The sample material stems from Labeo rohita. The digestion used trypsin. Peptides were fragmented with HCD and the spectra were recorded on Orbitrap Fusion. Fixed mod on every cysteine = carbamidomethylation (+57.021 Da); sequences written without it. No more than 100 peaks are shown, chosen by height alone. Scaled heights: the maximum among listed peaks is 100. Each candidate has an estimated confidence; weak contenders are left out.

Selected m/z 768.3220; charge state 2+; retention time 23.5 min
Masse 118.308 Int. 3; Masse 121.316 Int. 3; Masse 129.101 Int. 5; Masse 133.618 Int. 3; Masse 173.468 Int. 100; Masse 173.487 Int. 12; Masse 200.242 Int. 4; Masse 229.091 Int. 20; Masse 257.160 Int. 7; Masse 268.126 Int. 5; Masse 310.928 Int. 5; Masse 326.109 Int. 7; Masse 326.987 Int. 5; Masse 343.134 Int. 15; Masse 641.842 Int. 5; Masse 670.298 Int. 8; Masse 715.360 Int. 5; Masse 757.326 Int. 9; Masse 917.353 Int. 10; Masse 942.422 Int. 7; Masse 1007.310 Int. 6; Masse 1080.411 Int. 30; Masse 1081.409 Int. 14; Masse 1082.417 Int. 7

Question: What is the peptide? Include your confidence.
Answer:
  NNNIYCSPCHEK: very high, 99%

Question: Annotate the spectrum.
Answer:
129.10 y1-H2O
229.09 b2
326.11 b3-NH3
343.13 b3
670.30 y5
757.33 y6
917.35 y7
1080.41 y8
1081.41 y8 13C
1082.42 y8 13C2

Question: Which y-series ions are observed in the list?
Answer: y5, y6, y7 and y8.

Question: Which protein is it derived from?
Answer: Four and a half LIM domains protein 1 (ROHU_012152, A0A498LFE2), residues 145 to 156 (shared; other genes: 1).

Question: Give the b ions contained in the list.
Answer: b2 and b3.

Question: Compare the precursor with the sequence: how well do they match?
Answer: The computed m/z is 768.3219; the error is therefore +0.1 ppm.